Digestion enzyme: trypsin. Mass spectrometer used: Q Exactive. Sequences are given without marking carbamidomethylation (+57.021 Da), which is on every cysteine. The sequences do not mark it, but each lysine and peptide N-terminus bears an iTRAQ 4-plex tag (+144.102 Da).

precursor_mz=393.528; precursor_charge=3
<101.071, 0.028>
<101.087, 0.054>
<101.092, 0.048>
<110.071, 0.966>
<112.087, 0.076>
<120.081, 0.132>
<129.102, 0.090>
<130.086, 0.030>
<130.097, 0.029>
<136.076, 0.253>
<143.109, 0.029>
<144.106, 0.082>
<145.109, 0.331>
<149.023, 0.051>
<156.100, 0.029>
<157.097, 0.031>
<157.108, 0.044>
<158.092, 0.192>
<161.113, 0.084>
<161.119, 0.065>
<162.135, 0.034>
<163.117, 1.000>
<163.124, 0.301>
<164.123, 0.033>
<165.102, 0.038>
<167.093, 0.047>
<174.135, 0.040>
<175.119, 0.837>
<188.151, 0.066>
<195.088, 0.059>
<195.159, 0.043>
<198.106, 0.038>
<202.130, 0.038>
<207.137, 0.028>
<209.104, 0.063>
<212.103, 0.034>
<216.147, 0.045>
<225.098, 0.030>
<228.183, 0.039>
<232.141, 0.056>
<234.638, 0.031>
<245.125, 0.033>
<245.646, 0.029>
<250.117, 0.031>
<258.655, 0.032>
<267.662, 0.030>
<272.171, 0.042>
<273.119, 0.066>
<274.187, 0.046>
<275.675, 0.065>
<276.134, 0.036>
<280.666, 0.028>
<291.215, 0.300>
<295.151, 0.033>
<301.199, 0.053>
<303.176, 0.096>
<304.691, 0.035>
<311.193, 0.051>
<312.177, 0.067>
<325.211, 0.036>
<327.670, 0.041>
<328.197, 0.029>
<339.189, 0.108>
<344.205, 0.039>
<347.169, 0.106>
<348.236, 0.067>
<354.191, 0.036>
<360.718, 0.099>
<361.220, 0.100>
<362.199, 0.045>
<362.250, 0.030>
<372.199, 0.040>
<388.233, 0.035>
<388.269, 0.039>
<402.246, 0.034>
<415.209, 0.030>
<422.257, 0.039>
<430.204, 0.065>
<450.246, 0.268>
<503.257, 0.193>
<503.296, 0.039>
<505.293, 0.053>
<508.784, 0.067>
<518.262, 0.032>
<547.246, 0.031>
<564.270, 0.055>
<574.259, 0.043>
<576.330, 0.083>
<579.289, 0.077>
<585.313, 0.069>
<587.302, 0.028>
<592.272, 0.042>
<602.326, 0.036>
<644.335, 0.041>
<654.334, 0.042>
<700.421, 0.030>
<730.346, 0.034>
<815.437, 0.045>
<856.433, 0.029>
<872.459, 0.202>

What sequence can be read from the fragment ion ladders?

The precursor, m/z 393.528 with charge state 3+, has neutral mass 1177.562 Da.

y ladder (C-terminus first), start = water + proton (19.018):
y1 175.119: +156.101 = R
y2 303.176: +128.057 = Q
y3 450.246: +147.070 = F
y4 587.302: +137.056 = H
y5 644.335: +57.033 = G
Interval from the last y ion to the full peptide (MH+): 534.23 = a gap that this step does not resolve

b ions: N-terminus first, starting mass one proton (1.007):
b1 232.141: +231.134 = S with the terminal +144.10
b2 347.169: +115.028 = D
b? 592.272: +245.103 = perhaps M + N (order unknown)

Joining the ladders at b 347.169 and y 644.335: 188.07 = perhaps G + M, or S + T (order unknown)

These steps get as far as SD<188.07>GHFQR, leaving the gaps open.

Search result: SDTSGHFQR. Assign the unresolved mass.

TS weighs 188.080, for the gap of 188.07.
Whole peptide: calculated 1177.560 Da, measured 1177.562.

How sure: 99%
Peak identities: imm. Q at 101.07, imm. H at 110.07, imm. R-NH3 at 112.09, imm. F at 120.08, intact tag at 145.11, y1-H2O at 157.11, y1-NH3 at 158.09, y1 at 175.12, b1 at 232.14, y2 at 303.18, b2 at 347.17, b3-H2O at 430.20, y3 at 450.25, b5-H2O at 574.26, y4 at 587.30, b5 at 592.27, y5 at 644.34